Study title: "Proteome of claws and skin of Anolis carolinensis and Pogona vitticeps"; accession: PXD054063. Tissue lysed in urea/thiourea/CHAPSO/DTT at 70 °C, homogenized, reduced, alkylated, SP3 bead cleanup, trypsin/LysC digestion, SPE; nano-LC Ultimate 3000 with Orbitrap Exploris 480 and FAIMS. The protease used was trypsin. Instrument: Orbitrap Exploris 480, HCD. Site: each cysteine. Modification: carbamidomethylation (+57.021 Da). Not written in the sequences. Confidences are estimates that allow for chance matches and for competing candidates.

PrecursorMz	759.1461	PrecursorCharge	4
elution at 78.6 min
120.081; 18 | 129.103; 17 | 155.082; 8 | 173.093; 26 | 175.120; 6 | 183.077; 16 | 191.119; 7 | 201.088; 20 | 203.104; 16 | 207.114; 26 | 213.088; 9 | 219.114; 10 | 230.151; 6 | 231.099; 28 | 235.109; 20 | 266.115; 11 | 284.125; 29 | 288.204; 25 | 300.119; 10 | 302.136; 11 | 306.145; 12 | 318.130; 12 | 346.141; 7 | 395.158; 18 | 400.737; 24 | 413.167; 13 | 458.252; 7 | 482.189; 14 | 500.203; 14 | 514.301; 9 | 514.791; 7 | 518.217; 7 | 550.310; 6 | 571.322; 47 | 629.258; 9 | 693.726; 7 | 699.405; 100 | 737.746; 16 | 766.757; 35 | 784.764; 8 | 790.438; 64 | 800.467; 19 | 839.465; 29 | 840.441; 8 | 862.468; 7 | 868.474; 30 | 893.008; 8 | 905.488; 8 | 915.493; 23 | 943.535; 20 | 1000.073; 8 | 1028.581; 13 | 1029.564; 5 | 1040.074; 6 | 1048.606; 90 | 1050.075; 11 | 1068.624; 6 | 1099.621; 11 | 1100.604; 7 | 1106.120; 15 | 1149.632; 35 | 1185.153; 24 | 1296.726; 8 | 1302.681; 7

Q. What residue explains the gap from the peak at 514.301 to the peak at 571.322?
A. Peak-to-peak difference 57.021; matches glycine (G), residue mass 57.021.

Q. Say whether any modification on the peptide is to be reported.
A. None to report.

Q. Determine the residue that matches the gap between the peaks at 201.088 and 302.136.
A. Gap: 101.048 | Match: threonine (T) | Residue mass: 101.048

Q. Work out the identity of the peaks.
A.
- immonium F, 120.081
- internal GP, 155.082
- a2, 173.093
- y1, 175.120
- b2-H2O, 183.077
- internal FA-CO, 191.119
- b2, 201.088
- internal TE-CO, 203.104
- internal SF-CO, 207.114
- internal DP, 213.088
- internal FA, 219.114
- internal TK, 230.151
- internal TE, 231.099
- internal SF, 235.109
- b3-H2O, 284.125
- y2, 288.204
- internal SDP, 300.119
- b3, 302.136
- internal SFA, 306.145
- internal TES, 318.130
- y7++, 400.737
- b4-H2O, 413.167
- y8++, 458.252
- b5-H2O, 500.203
- y4, 514.301
- y9++, 514.791
- b5, 518.217
- y10++, 550.310
- y5, 571.322
- y20+++, 737.746
- y21+++, 766.757
- y22+++, 790.438
- y7, 800.467
- y23+++, 839.465
- y24+++, 868.474
- y16++, 893.008
- y8, 915.493
- y17++, 943.535
- y18++, 1000.073
- y9, 1028.581
- y19++, 1048.606
- y10, 1099.621
- y20++, 1106.120
- y21++, 1149.632
- y22++, 1185.153

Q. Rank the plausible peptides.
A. EATESFASDPITYRPVAVALDTKGPEIR
Match probability: 90%
Alternatives: EATESFASDPISYRPVAIALDTKGPEIR, 10%
More than one peptide fits the precursor and some of the fragments.

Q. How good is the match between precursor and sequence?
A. m/z (calc) = 759.1436; error = +3.2 ppm.

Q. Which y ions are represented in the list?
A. y1, y2, y4, y5, y7, y8, y9, y10, y16, y17, y18, y19, y20, y21, y22, y23 and y24.

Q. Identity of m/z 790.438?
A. The ion at m/z 790.438 is y22+++, corresponding to the last 22 residues (ASDPITYRPVAVALDTKGPEIR), charge 3+.

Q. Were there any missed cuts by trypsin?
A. 1, namely after K23.